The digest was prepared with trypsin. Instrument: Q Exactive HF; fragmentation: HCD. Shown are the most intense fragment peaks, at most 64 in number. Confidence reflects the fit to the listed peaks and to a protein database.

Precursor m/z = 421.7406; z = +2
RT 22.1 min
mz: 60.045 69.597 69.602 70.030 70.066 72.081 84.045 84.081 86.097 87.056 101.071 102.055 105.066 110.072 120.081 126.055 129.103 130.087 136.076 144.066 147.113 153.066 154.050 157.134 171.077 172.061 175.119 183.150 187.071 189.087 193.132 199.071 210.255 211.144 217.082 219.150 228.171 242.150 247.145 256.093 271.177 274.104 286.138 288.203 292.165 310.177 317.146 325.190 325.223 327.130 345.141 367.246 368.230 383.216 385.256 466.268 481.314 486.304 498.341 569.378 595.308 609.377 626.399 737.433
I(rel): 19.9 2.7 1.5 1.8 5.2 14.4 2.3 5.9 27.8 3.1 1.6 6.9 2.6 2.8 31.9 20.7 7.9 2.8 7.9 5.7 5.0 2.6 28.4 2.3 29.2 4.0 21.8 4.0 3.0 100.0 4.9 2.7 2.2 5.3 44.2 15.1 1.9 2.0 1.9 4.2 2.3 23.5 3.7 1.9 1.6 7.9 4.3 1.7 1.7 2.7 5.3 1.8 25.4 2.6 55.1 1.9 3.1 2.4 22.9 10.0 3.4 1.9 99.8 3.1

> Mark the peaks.
175.119 y1 +R
288.203 y2 +L
385.256 y3 +P
498.341 y4 +L
569.378 y5 +A
626.399 y6 +G
217.082 b2 +SE
274.104 b3 +G
345.141 b4 +A
271.177 y2-NH3
367.246 y3-H2O
368.230 y3-NH3
481.314 y4-NH3
609.377 y6-NH3
737.433 y7-H2O
199.071 b2-H2O
256.093 b3-H2O
327.130 b4-H2O
60.045 a1
189.087 a2
317.146 a4
183.150 internal LP-CO
187.071 internal EG
211.144 internal LP
242.150 internal GAL
70.066 imm(P)
84.045 imm(E-H2O)
86.097 imm(L/I)
102.055 imm(E)

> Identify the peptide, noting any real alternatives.
SEGALPLR
Conf.: 99%

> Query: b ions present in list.
b2, b3 and b4.

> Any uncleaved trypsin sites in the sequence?
It has none.

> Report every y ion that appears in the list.
y1, y2, y3, y4, y5 and y6.